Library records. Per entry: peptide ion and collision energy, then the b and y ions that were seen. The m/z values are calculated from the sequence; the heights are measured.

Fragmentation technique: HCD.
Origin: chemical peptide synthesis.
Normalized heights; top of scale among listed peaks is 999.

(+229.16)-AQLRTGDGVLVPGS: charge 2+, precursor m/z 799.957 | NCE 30
- 670.398  999 [b11^2+]
- 260.124  579 [y3]
- 620.864  509 [b10^2+]
- 1339.790  230 [b11]
- 486.277  200 [b7^2+]
- 564.322  90 [b9^2+]
- 1240.721  70 [b10]
- 359.193  50 [y4]
- 971.547  50 [b7]
- 718.925  40 [b12^2+]
- 747.435  40 [b13^2+]
- 1127.637  20 [b9]
- 301.207  10 [b1]
- 514.788  10 [b8^2+]

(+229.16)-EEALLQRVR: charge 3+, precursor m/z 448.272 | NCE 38
- 559.292  999 [b3]
- 488.255  629 [b2]
- 672.377  480 [b4]
- 175.119  460 [y1]
- 428.280  250 [y7^2+]
- 492.801  230 [y8^2+]
- 535.314  210 [b7^2+]
- 359.213  170 [b1]
- 274.187  140 [y2]
- 336.219  70 [y5^2+]
- 558.347  70 [y4]
- 785.461  70 [b5]
- 671.431  50 [y5]
- 392.761  40 [y6^2+]
- 430.288  40 [y3]
- 279.677  30 [y4^2+]
- 913.519  30 [b6]
- 215.648  20 [y3^2+]
- 784.515  10 [y6]
- 855.552  10 [y7]

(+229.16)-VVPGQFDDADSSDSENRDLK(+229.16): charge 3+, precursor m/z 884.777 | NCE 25
- 1113.011  999 [y18^2+]
- 428.307  749 [b2]
- 545.806  639 [y7^2+]
- 690.352  639 [y10^2+]
- 783.384  430 [y12^2+]
- 329.239  310 [b1]
- 840.897  280 [y13^2+]
- 489.360  220 [y2]
- 1162.546  220 [y19^2+]
- 1082.485  200 [b18^2+]
- 1273.626  180 [b10]
- 1087.562  150 [b8]
- 437.769  120 [y5^2+]
- 972.535  120 [b7]
- 1562.717  100 [b13]
- 376.276  90 [y1]
- 710.440  50 [b5]
- 971.945  50 [y15^2+]
- 604.387  30 [y3]
- 582.381  20 [b4]
- 603.320  20 [y8^2+]
- 646.836  20 [y9^2+]
- 898.411  20 [y14^2+]
- 1024.972  20 [b17^2+]
- 1090.605  20 [y7]
- 1139.027  20 [b19^2+]
- 1379.696  20 [y10]

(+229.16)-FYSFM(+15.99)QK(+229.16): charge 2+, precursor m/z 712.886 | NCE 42
- 377.239  999 [b1]
- 376.276  609 [y1]
- 540.302  400 [b2]
- 627.334  380 [b3]
- 504.334  260 [y2]
- 774.402  150 [b4]
- 1048.533  10 [y6]

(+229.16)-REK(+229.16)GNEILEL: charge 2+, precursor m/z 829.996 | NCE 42
- 586.843  999 [b6^2+]
- 572.842  839 [y8^2+]
- 643.385  280 [b7^2+]
- 522.322  220 [b5^2+]
- 699.927  130 [b8^2+]
- 386.271  120 [b1]
- 1144.677  90 [y8]
- 1172.679  90 [b6]
- 515.314  70 [b2]
- 764.448  70 [b9^2+]
- 132.102  60 [y1]
- 487.313  40 [y4]
- 1043.636  30 [b5]
- 787.420  20 [y7]
- 261.145  10 [y2]
- 1285.763  10 [b7]

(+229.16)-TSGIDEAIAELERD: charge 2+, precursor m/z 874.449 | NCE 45
- 703.382  999 [b5]
- 832.425  879 [b6]
- 903.462  829 [b7]
- 475.271  529 [b3]
- 290.146  500 [y2]
- 331.218  480 [b1]
- 588.355  440 [b4]
- 532.273  410 [y4]
- 1045.516  330 [y9]
- 418.250  320 [b2]
- 916.473  180 [y8]
- 1016.546  140 [b8]
- 732.352  130 [y6]
- 419.188  120 [y3]
- 1087.583  70 [b9]
- 1160.543  60 [y10]
- 1216.626  50 [b10]
- 661.315  40 [y5]
- 845.436  40 [y7]
- 1330.649  30 [y12]
- 1417.681  30 [y13]
- 134.045  20 [y1]

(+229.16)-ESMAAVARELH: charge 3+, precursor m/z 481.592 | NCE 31
- 156.077  999 [y1]
- 644.350  869 [b10^2+]
- 587.808  629 [b9^2+]
- 625.342  410 [y5]
- 648.322  370 [b4]
- 719.360  370 [b5]
- 577.285  340 [b3]
- 446.245  270 [b2]
- 724.410  240 [y6]
- 795.447  200 [y7]
- 269.161  150 [y2]
- 523.287  120 [b8^2+]
- 398.227  100 [y7^2+]
- 362.709  90 [y6^2+]
- 866.484  80 [y8]
- 433.746  60 [y8^2+]
- 313.174  50 [y5^2+]
- 359.213  50 [b1]
- 554.305  40 [y4]
- 818.428  40 [b6]

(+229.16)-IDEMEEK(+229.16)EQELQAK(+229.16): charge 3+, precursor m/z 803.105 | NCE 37
- 458.281  999 [b2]
- 376.276  719 [y1]
- 447.313  709 [y2]
- 860.429  589 [b10^2+]
- 575.371  500 [y3]
- 688.456  480 [y4]
- 587.324  450 [b3]
- 343.254  440 [b1]
- 847.407  350 [b5]
- 731.879  320 [b8^2+]
- 718.364  300 [b4]
- 795.908  300 [b9^2+]
- 976.449  290 [b6]
- 981.001  260 [b12^2+]
- 817.498  250 [y5]
- 716.432  240 [y8^2+]
- 945.557  230 [y6]
- 916.971  220 [b11^2+]
- 975.516  220 [y12^2+]
- 1033.030  220 [y13^2+]
- 667.357  200 [b7^2+]
- 780.953  170 [y9^2+]
- 1074.599  160 [y7]
- 910.995  130 [y11^2+]
- 845.475  110 [y10^2+]
- 1016.519  100 [b13^2+]
- 1462.750  40 [b8]
- 1333.707  30 [b7]
- 1719.851  30 [b10]
- 1590.809  20 [b9]

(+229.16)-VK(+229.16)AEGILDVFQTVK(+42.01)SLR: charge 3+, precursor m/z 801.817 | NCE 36
- 642.900  999 [b8^2+]
- 528.845  260 [b6^2+]
- 692.434  260 [b9^2+]
- 1020.584  210 [y8]
- 472.302  190 [b5^2+]
- 585.387  180 [b7^2+]
- 443.792  150 [b4^2+]
- 745.457  150 [y6]
- 873.515  150 [y7]
- 1119.652  130 [y9]
- 1234.679  110 [y10]
- 765.968  100 [b10^2+]
- 829.998  80 [b11^2+]
- 644.409  70 [y5]
- 1347.763  70 [y11]
- 175.119  60 [y1]
- 545.341  60 [y4]
- 1284.793  50 [b8]
- 329.239  40 [b1]
- 375.235  40 [y3]
- 343.752  30 [b2^2+]
- 880.522  30 [b12^2+]
- 1038.107  30 [y16^2+]
- 1056.682  30 [b6]
- 379.270  20 [b3^2+]
- 686.497  20 [b2]
- 886.576  20 [b4]
- 943.598  20 [b5]
- 1383.861  20 [b9]
- 1517.869  20 [y13]
- 288.203  10 [y2]
- 930.056  10 [b13^2+]
- 1015.109  10 [b14^2+]

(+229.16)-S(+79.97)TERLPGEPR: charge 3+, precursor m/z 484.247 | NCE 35
- 272.172  999 [y2]
- 555.289  350 [y5]
- 175.119  330 [y1]
- 590.284  310 [b8^2+]
- 392.184  210 [b4^2+]
- 527.786  130 [y9^2+]
- 668.373  130 [y6]
- 278.148  90 [y5^2+]
- 412.741  90 [y7^2+]
- 448.726  50 [b5^2+]
- 525.763  40 [b7^2+]
- 397.169  30 [b1]
- 477.262  30 [y8^2+]
- 627.259  30 [b3]

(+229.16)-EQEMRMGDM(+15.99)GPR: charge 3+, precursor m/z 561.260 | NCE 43
- 603.776  999 [b8^2+]
- 616.314  714 [b3]
- 487.271  442 [b2]
- 175.119  342 [y1]
- 359.213  328 [b1]
- 329.193  300 [y3]
- 452.231  228 [b5^2+]
- 272.172  143 [y2]
- 476.229  114 [y4]
- 747.354  100 [b4]
- 546.262  57 [b7^2+]
- 648.277  43 [y6]
- 533.733  29 [y9^2+]
- 779.317  29 [y7]
- 517.752  14 [b6^2+]
- 677.294  14 [b9^2+]

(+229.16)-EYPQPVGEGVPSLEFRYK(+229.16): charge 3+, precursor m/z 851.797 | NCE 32
- 747.387  999 [b4]
- 522.276  969 [b2]
- 904.001  889 [y14^2+]
- 634.864  749 [y8^2+]
- 359.213  689 [b1]
- 1016.557  549 [y16^2+]
- 1268.720  470 [y8]
- 712.909  390 [y10^2+]
- 421.758  380 [y4^2+]
- 805.941  200 [y12^2+]
- 943.509  180 [b6]
- 1098.089  160 [y17^2+]
- 376.276  140 [y1]
- 1285.663  130 [b10]
- 1129.573  110 [b8]
- 1186.594  90 [b9]
- 539.339  80 [y2]
- 619.329  60 [b3]
- 855.475  60 [y13^2+]
- 684.398  50 [y9^2+]
- 777.430  50 [y11^2+]
- 968.031  50 [y15^2+]
- 1424.810  50 [y10]
- 1000.530  30 [b7]

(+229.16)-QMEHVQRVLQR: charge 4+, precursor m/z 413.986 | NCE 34
- 449.783  999 [y7^2+]
- 518.312  639 [y8^2+]
- 358.229  529 [b1]
- 400.248  440 [y6^2+]
- 618.312  380 [b3]
- 489.269  340 [b2]
- 345.877  310 [y8^3+]
- 378.189  230 [b4^2+]
- 175.119  170 [y1]
- 582.833  150 [y9^2+]
- 416.262  120 [y3]
- 648.354  100 [y10^2+]
- 515.330  80 [y4]
- 303.178  70 [y2]
- 380.204  70 [b7^3+]
- 755.371  40 [b4]
- 336.219  30 [y5^2+]
- 427.723  30 [b5^2+]
- 491.753  30 [b6^2+]
- 493.608  30 [b10^3+]
- 413.227  20 [b8^3+]
- 450.922  20 [b9^3+]
- 432.572  10 [y10^3+]
- 569.803  10 [b7^2+]
- 675.879  10 [b9^2+]

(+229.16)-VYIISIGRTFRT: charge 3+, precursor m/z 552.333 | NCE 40
- 492.302  999 [b2]
- 605.386  999 [b3]
- 329.239  360 [b1]
- 718.470  230 [b4]
- 805.502  190 [b5]
- 663.880  180 [y11^2+]
- 524.283  110 [y4]
- 423.235  80 [y3]
- 566.358  60 [b8^2+]
- 525.806  40 [y9^2+]
- 120.066  30 [y1]
- 425.748  30 [y7^2+]
- 582.348  30 [y10^2+]
- 937.521  30 [y8]
- 276.167  20 [y2]
- 616.882  20 [b9^2+]
- 680.384  20 [y5]
- 1050.605  20 [y9]
- 340.696  10 [y5^2+]
- 369.206  10 [y6^2+]
- 469.264  10 [y8^2+]
- 737.405  10 [y6]